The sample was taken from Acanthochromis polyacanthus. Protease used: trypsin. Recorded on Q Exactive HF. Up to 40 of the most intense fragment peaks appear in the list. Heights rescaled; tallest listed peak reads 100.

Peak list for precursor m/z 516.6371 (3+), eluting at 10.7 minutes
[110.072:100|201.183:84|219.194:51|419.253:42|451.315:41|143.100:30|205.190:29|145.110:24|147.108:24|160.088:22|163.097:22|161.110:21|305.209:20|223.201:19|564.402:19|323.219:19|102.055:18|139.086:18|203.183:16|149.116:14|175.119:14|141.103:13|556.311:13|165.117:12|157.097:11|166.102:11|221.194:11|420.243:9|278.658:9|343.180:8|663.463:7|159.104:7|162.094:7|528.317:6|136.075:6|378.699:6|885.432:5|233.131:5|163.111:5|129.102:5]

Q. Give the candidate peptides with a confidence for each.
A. [+304.2054]-ANHEEVLK[+304.2054]
Confidence: 0.95
Other contenders: none

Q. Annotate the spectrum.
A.
immonium E 102.055
immonium H 110.072
tag ion 305.209
b4^2+ 378.699
y1 451.315
y2 564.402
y3 663.463
b5 885.432